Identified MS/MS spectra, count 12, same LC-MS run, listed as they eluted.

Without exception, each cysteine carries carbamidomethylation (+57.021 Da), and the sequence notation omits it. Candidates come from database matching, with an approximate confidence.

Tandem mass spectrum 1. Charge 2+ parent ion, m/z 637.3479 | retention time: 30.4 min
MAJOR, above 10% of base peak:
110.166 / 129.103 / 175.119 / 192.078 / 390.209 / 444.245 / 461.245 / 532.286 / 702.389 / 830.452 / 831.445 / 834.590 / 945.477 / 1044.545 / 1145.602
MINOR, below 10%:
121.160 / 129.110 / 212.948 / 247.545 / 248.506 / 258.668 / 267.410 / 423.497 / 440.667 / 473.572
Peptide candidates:
1. KTVDQGIAASQR - 0.99
Precursor error: +2.1 ppm; Source protein: Glucokinase regulatory protein (GCKR, Q14397); Location: 279-290
Assigned peaks:
m/z 175.119: y(1)
m/z 390.209: y(3)
m/z 444.245: b(4)
m/z 461.245: y(4)
m/z 532.286: y(5)
m/z 702.389: y(7)
m/z 830.452: y(8)
m/z 945.477: y(9)
m/z 1044.545: y(10)
m/z 1145.602: y(11)

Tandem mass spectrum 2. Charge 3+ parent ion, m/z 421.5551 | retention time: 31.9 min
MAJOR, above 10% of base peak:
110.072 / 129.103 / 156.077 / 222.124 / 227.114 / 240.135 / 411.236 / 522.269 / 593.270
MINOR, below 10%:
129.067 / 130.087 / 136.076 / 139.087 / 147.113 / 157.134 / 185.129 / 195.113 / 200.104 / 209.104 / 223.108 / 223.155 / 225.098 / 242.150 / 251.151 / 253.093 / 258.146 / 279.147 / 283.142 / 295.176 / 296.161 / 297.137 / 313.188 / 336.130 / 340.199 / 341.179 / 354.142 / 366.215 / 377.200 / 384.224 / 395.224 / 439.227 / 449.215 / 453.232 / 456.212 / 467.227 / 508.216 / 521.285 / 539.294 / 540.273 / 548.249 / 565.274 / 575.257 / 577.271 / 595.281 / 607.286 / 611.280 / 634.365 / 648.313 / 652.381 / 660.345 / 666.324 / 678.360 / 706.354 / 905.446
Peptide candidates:
1. EKTN(deam)HIQALAH - 0.99
Precursor error: +1.6 ppm; Source protein: Glucokinase regulatory protein (GCKR, Q14397); Location: 428-438
Assigned peaks:
m/z 110.072: immonium H
m/z 156.077: y(1)
m/z 157.134: int. AL-CO
m/z 185.129: int. AL
m/z 200.104: int. QA
m/z 209.104: y(2)-H2O
m/z 223.155: int. HI-CO
m/z 225.098: int. N(deam)H-CO
m/z 227.114: y(2)
m/z 240.135: b(2)-H2O
m/z 242.150: int. IQ
m/z 251.151: int. HI
m/z 253.093: int. N(deam)H
m/z 258.146: b(2)
m/z 297.137: b(5)-H2O++
m/z 313.188: int. IQA
m/z 336.130: int. TN(deam)H-H2O
m/z 340.199: y(3)
m/z 341.179: b(3)-H2O
m/z 354.142: int. TN(deam)H
m/z 384.224: int. QALA
m/z 395.224: y(7)++
m/z 411.236: y(4)
m/z 453.232: b(8)-H2O++
m/z 456.212: b(4)-H2O
m/z 467.227: int. TN(deam)HI
m/z 522.269: y(5)-NH3
m/z 539.294: y(5)
m/z 593.270: b(5)-H2O
m/z 611.280: b(5)
m/z 652.381: y(6)
m/z 706.354: b(6)-H2O
m/z 905.446: b(8)-H2O

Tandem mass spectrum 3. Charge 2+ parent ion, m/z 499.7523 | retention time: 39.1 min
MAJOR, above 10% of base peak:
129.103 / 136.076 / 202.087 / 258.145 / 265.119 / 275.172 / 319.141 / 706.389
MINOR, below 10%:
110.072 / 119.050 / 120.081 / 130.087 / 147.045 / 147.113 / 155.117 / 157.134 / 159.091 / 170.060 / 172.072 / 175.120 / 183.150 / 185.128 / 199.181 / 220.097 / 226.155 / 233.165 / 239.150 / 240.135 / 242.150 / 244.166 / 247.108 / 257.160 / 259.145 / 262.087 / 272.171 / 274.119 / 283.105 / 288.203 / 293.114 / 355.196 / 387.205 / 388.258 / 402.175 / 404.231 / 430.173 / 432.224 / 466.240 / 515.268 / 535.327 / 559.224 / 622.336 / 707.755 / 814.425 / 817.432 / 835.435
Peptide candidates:
1. YEGNFIQK - 0.99
Precursor error: +3.2 ppm; Source protein: Glucokinase regulatory protein (GCKR, Q14397); Location: 468-475
Assigned peaks:
m/z 120.081: immonium F
m/z 129.103: y(1)-H2O
m/z 130.087: y(1)-NH3
m/z 136.076: immonium Y
m/z 147.113: y(1)
m/z 172.072: int. GN
m/z 242.150: int. IQ
m/z 257.160: y(2)-H2O
m/z 258.145: y(2)-NH3
m/z 265.119: a(2)
m/z 275.172: y(2)
m/z 293.114: b(2)
m/z 319.141: int. GNF
m/z 388.258: y(3)
m/z 432.224: int. GNFI
m/z 535.327: y(4)
m/z 706.389: y(6)
m/z 817.432: y(7)-H2O
m/z 835.435: y(7)

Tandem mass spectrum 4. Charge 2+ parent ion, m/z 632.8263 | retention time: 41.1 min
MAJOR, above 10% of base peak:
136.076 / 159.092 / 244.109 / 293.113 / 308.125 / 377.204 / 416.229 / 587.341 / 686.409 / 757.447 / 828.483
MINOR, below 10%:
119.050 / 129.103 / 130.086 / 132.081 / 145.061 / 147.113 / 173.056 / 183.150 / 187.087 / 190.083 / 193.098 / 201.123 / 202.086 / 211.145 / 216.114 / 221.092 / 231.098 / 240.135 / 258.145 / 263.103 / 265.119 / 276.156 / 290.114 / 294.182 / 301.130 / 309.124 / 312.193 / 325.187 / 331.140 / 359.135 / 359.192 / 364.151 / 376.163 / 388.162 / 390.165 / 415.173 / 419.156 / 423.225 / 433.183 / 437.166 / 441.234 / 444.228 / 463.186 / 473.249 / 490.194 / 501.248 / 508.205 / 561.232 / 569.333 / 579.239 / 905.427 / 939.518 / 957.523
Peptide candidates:
1. SGYEAAVPITEK - 0.99
Precursor error: +2.7 ppm; Source protein: Glucokinase regulatory protein (GCKR, Q14397); Location: 22-33
Assigned peaks:
m/z 129.103: y(1)-H2O
m/z 130.086: y(1)-NH3
m/z 136.076: immonium Y
m/z 145.061: b(2)
m/z 147.113: y(1)
m/z 183.150: int. PI-CO
m/z 193.098: int. GY-CO
m/z 211.145: int. PI
m/z 221.092: int. GY
m/z 231.098: int. TE
m/z 258.145: y(2)-H2O
m/z 265.119: int. YE-CO
m/z 276.156: y(2)
m/z 290.114: b(3)-H2O
m/z 293.113: int. YE
m/z 294.182: int. PIT-H2O
m/z 308.125: b(3)
m/z 312.193: int. PIT
m/z 359.192: y(3)-H2O
m/z 364.151: int. YEA
m/z 377.204: y(3)
m/z 419.156: b(4)-H2O
m/z 437.166: b(4)
m/z 441.234: int. PITE
m/z 490.194: b(5)-H2O
m/z 508.205: b(5)
m/z 561.232: b(6)-H2O
m/z 569.333: y(5)-H2O
m/z 579.239: b(6)
m/z 587.341: y(5)
m/z 686.409: y(6)
m/z 757.447: y(7)
m/z 828.483: y(8)
m/z 939.518: y(9)-H2O
m/z 957.523: y(9)

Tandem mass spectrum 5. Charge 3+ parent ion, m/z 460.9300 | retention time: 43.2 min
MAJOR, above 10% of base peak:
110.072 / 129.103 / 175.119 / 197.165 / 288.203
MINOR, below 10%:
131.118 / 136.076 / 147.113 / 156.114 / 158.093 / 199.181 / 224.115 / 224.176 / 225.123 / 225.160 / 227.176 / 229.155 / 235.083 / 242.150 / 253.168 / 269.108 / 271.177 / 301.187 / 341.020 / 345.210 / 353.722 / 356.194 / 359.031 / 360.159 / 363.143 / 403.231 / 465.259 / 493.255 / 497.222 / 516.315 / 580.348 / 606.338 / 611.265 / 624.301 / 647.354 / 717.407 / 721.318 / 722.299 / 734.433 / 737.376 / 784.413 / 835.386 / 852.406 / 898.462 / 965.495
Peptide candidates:
1. KILQNHMLDLR - 0.99
Precursor error: -1.9 ppm; Source protein: Glucokinase regulatory protein (GCKR, Q14397); Location: 499-509
Assigned peaks:
m/z 110.072: immonium H
m/z 158.093: y(1)-NH3
m/z 175.119: y(1)
m/z 199.181: int. IL-CO
m/z 224.176: b(2)-H2O
m/z 225.160: b(2)-NH3
m/z 227.176: int. IL
m/z 242.150: int. LQ
m/z 269.108: int. HM
m/z 271.177: y(2)-NH3
m/z 288.203: y(2)
m/z 356.194: int. LQN
m/z 360.159: int. MLD
m/z 403.231: y(3)
m/z 493.255: int. LQNH
m/z 497.222: int. HMLD
m/z 516.315: y(4)
m/z 580.348: b(5)-NH3
m/z 647.354: y(5)
m/z 717.407: b(6)-NH3
m/z 734.433: b(6)
m/z 784.413: y(6)
m/z 898.462: y(7)

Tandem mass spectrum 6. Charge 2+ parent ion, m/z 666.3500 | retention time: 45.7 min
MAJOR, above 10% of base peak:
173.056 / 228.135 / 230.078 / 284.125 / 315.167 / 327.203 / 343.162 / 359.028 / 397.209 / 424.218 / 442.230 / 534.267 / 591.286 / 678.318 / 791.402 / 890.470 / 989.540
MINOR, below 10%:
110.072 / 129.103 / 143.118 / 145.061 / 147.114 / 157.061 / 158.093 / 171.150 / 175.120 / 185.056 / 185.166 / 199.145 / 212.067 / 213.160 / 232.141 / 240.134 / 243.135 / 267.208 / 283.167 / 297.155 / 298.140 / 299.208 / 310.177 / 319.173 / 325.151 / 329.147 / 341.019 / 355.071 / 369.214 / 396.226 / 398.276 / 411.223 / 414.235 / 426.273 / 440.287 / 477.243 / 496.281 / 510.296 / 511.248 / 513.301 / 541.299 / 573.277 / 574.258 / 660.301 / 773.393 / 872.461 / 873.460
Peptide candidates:
1. DGGLVVLSGGGTSGR - 0.99
Precursor error: +1.0 ppm; Source protein: Glucokinase regulatory protein (GCKR, Q14397); Location: 98-112
Assigned peaks:
m/z 145.061: a(2)
m/z 158.093: y(1)-NH3
m/z 171.150: int. VV-CO
m/z 173.056: b(2)
m/z 175.120: y(1)
m/z 185.166: int. LV-CO
m/z 199.145: int. VV
m/z 212.067: b(3)-H2O
m/z 213.160: int. LV
m/z 228.135: int. GGL
m/z 230.078: b(3)
m/z 232.141: y(2)
m/z 315.167: a(4)
m/z 319.173: y(3)
m/z 325.151: b(4)-H2O
m/z 327.203: int. GGLV
m/z 343.162: b(4)
m/z 414.235: a(5)
m/z 424.218: b(5)-H2O
m/z 442.230: b(5)
m/z 477.243: y(5)
m/z 513.301: a(6)
m/z 534.267: y(6)
m/z 541.299: b(6)
m/z 573.277: y(7)-H2O
m/z 574.258: y(7)-NH3
m/z 591.286: y(7)
m/z 660.301: y(8)-H2O
m/z 678.318: y(8)
m/z 773.393: y(9)-H2O
m/z 791.402: y(9)
m/z 872.461: y(10)-H2O
m/z 873.460: y(10)-H2O iso1
m/z 890.470: y(10)
m/z 989.540: y(11)

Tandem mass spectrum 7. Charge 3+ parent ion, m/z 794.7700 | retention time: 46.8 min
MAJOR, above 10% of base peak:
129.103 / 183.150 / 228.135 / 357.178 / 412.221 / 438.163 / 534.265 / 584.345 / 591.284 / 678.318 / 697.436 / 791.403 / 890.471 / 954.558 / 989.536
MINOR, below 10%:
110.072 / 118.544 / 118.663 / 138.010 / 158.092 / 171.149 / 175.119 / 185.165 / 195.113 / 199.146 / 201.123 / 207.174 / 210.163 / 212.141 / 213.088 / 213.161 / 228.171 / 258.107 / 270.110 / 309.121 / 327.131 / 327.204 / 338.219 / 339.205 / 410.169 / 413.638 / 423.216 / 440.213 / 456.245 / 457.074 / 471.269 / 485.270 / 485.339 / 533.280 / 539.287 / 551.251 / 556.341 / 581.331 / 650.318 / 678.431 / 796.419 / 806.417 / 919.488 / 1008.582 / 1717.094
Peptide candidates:
1. KVQEVLKEPDGGLVVLSGGGTSGR - 0.99
Precursor error: -1.4 ppm; Source protein: Glucokinase regulatory protein (GCKR, Q14397); Location: 89-112
Assigned peaks:
m/z 158.092: y(1)-NH3
m/z 171.149: int. VV-CO
m/z 175.119: y(1)
m/z 185.165: int. VL-CO
m/z 199.146: int. VV
m/z 201.123: int. LS
m/z 210.163: b(2)-H2O
m/z 213.088: int. PD
m/z 213.161: int. VL
m/z 228.135: int. VQ
m/z 228.171: b(2)
m/z 258.107: int. QE
m/z 270.110: int. PDG
m/z 327.131: int. PDGG
m/z 327.204: int. GGLV
m/z 338.219: b(3)-H2O
m/z 339.205: b(3)-NH3
m/z 357.178: int. VQE
m/z 440.213: int. PDGGL
m/z 456.245: int. VQEV
m/z 485.270: b(4)
m/z 534.265: y(6)
m/z 539.287: int. PDGGLV
m/z 584.345: b(5)
m/z 591.284: y(7)
m/z 678.318: y(8)
m/z 791.403: y(9)
m/z 890.471: y(10)
m/z 954.558: b(8)
m/z 989.536: y(11)

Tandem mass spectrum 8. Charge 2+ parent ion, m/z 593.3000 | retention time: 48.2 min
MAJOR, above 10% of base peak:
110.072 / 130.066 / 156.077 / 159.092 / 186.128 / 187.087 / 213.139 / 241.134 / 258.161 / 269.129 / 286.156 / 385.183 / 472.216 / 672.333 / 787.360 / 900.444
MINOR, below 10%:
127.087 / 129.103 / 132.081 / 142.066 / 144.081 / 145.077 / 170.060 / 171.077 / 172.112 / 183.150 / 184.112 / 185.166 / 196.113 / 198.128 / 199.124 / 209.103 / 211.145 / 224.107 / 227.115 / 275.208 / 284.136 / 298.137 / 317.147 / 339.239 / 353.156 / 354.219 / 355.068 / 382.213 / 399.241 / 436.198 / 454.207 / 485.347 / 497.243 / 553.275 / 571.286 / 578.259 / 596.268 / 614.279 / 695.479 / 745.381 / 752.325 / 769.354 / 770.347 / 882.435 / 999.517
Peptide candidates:
1. WVLN(deam)TVSTGAH - 0.99
Precursor error: +2.4 ppm; Source protein: Glucokinase regulatory protein (GCKR, Q14397); Location: 484-494
Assigned peaks:
m/z 110.072: immonium H
m/z 156.077: y(1)
m/z 159.092: immonium W
m/z 209.103: y(2)-H2O
m/z 227.115: y(2)
m/z 258.161: a(2)
m/z 284.136: y(3)
m/z 286.156: b(2)
m/z 317.147: int. STGA
m/z 385.183: y(4)
m/z 399.241: b(3)
m/z 454.207: y(5)-H2O
m/z 472.216: y(5)
m/z 497.243: b(4)-NH3
m/z 553.275: y(6)-H2O
m/z 571.286: y(6)
m/z 672.333: y(7)
m/z 769.354: y(8)-H2O
m/z 787.360: y(8)
m/z 882.435: y(9)-H2O
m/z 900.444: y(9)
m/z 999.517: y(10)

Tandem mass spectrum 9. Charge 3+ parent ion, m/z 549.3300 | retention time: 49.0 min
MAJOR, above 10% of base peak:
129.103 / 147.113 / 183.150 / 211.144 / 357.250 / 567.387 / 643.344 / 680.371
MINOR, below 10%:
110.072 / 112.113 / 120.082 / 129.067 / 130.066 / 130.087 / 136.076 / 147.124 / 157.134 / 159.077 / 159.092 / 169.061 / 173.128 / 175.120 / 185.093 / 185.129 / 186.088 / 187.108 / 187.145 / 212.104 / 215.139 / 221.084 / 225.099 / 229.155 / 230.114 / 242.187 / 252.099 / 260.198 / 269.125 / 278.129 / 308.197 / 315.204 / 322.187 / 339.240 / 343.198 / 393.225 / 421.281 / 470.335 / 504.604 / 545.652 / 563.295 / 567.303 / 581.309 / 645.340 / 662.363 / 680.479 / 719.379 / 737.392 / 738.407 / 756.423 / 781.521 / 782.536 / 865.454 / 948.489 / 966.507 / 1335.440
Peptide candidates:
1. ALAHSTVGQTLPIPLK - 0.99
Precursor error: +7.2 ppm; Source protein: Glucokinase regulatory protein (GCKR, Q14397); Location: 435-450
Assigned peaks:
m/z 110.072: immonium H
m/z 129.103: y(1)-H2O
m/z 130.087: y(1)-NH3
m/z 147.113: y(1)
m/z 157.134: a(2)
m/z 183.150: int. LP-CO
m/z 185.129: b(2)
m/z 186.088: int. GQ
m/z 187.145: int. TL-CO
m/z 211.144: int. LP
m/z 212.104: int. QT-H2O
m/z 215.139: int. TL
m/z 225.099: int. HS
m/z 230.114: int. QT
m/z 242.187: y(2)-H2O
m/z 260.198: y(2)
m/z 308.197: int. PIP
m/z 322.187: int. LAH
m/z 339.240: y(3)-H2O
m/z 343.198: int. QTL
m/z 357.250: y(3)
m/z 393.225: b(4)
m/z 421.281: int. LPIP
m/z 470.335: y(4)
m/z 563.295: b(6)-H2O
m/z 567.387: y(5)
m/z 581.309: b(6)
m/z 662.363: b(7)-H2O
m/z 680.371: b(7)
m/z 680.479: y(6)
m/z 719.379: b(8)-H2O
m/z 737.392: b(8)
m/z 781.521: y(7)
m/z 865.454: b(9)
m/z 948.489: b(10)-H2O
m/z 966.507: b(10)

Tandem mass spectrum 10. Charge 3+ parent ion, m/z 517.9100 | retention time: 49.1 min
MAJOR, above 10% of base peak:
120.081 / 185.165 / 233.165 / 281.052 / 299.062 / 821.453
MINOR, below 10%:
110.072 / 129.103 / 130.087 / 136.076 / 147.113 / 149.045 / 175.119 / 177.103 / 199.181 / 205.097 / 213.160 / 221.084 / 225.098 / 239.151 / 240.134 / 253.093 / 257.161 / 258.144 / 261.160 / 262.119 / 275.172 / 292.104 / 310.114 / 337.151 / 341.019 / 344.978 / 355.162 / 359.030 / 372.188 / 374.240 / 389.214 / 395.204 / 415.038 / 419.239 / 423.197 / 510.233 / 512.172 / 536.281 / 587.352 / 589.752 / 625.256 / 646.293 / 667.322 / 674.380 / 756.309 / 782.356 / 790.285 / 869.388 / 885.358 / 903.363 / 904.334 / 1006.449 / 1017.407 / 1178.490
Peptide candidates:
1. FLIGDHSDMFNQK - 0.90
Precursor error: -6.8 ppm; Source protein: Glucokinase regulatory protein (GCKR, Q14397); Location: 363-375
Assigned peaks:
m/z 110.072: immonium H
m/z 120.081: immonium F
m/z 129.103: y(1)-H2O
m/z 130.087: y(1)-NH3
m/z 147.113: y(1)
m/z 225.098: int. HS
m/z 233.165: a(2)
m/z 253.093: int. DH
m/z 257.161: y(2)-H2O
m/z 258.144: y(2)-NH3
m/z 261.160: b(2)
m/z 262.119: int. FN
m/z 275.172: y(2)
m/z 310.114: int. GDH
m/z 372.188: y(3)-NH3
m/z 374.240: b(3)
m/z 389.214: y(3)
m/z 423.197: int. IGDH
m/z 536.281: y(4)
m/z 589.752: y(10)++
m/z 646.293: y(11)++
m/z 667.322: y(5)
m/z 782.356: y(6)
m/z 869.388: y(7)
m/z 1006.449: y(8)
m/z 1178.490: y(10)

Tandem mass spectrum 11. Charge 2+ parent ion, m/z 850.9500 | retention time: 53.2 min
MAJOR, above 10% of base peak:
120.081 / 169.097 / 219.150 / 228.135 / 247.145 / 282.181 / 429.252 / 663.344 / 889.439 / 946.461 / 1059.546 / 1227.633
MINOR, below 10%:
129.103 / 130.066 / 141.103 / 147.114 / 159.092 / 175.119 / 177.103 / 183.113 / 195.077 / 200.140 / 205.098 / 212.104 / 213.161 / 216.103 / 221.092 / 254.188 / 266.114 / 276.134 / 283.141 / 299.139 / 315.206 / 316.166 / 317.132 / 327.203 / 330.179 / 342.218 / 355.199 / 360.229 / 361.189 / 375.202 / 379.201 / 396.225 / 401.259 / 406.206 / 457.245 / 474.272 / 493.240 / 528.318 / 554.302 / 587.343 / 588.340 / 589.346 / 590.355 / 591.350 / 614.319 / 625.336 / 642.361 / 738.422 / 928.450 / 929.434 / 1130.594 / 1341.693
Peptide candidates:
1. FVLNPAIGPEGLSGSSR - 0.99
Precursor error: -2.3 ppm; Source protein: Glucokinase regulatory protein (GCKR, Q14397); Location: 243-259
Assigned peaks:
m/z 120.081: immonium F
m/z 141.103: int. PA-CO
m/z 169.097: int. PA
m/z 175.119: y(1)
m/z 200.140: int. LN-CO
m/z 212.104: int. NP
m/z 213.161: int. VL
m/z 219.150: a(2)
m/z 228.135: int. LN
m/z 247.145: b(2)
m/z 282.181: int. PAI
m/z 283.141: int. NPA
m/z 327.203: int. VLN
m/z 342.218: b(3)-H2O
m/z 360.229: b(3)
m/z 396.225: int. LNPA
m/z 406.206: y(4)
m/z 457.245: b(4)-NH3
m/z 474.272: b(4)
m/z 493.240: y(5)
m/z 554.302: b(5)-NH3
m/z 614.319: y(13)++
m/z 625.336: b(6)-NH3
m/z 642.361: b(6)
m/z 663.344: y(7)
m/z 738.422: b(7)-NH3
m/z 889.439: y(9)
m/z 928.450: y(10)-H2O
m/z 929.434: y(10)-NH3
m/z 946.461: y(10)
m/z 1059.546: y(11)
m/z 1130.594: y(12)
m/z 1227.633: y(13)

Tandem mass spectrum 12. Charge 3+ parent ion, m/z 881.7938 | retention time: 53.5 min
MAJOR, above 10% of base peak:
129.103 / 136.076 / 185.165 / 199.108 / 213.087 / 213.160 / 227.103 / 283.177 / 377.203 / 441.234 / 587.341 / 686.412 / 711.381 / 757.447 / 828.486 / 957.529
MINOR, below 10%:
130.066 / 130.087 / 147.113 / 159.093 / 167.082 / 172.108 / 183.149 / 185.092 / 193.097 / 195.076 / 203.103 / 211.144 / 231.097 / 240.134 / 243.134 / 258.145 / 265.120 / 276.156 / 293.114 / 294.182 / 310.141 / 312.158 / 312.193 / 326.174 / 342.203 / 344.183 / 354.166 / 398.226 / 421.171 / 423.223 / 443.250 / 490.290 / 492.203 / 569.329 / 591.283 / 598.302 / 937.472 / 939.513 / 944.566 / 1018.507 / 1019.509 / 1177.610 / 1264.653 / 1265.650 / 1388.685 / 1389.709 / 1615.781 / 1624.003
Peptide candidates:
1. VIETPEPGKWELSGYEAAVPITEK - 0.99
Precursor error: +4.4 ppm; Source protein: Glucokinase regulatory protein (GCKR, Q14397); Location: 10-33
Assigned peaks:
m/z 129.103: y(1)-H2O
m/z 130.066: y(2)-NH3++
m/z 130.087: y(1)-NH3
m/z 136.076: immonium Y
m/z 147.113: y(1)
m/z 159.093: immonium W
m/z 183.149: int. PI-CO
m/z 185.165: a(2)
m/z 199.108: int. TP
m/z 203.103: int. ET-CO
m/z 211.144: int. PI
m/z 213.087: int. ET-H2O
m/z 213.160: b(2)
m/z 227.103: int. PE
m/z 231.097: int. ET
m/z 243.134: int. IE
m/z 258.145: y(2)-H2O
m/z 265.120: int. YE-CO
m/z 276.156: y(2)
m/z 283.177: int. PGK
m/z 293.114: int. YE
m/z 294.182: int. PIT-H2O
m/z 312.193: int. PIT
m/z 326.174: int. IET-H2O
m/z 342.203: b(3)
m/z 344.183: int. IET
m/z 377.203: y(3)
m/z 421.171: int. GYEA
m/z 441.234: int. IETP
m/z 443.250: b(4)
m/z 490.290: y(4)
m/z 569.329: y(5)-H2O
m/z 587.341: y(5)
m/z 598.302: int. PGKWE
m/z 686.412: y(6)
m/z 711.381: int. PGKWEL
m/z 757.447: y(7)
m/z 828.486: y(8)
m/z 939.513: y(9)-H2O
m/z 957.529: y(9)
m/z 1177.610: y(11)
m/z 1264.653: y(12)
m/z 1265.650: y(12) iso1

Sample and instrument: Organism of origin: Homo sapiens. The experiment used HCD for fragmentation.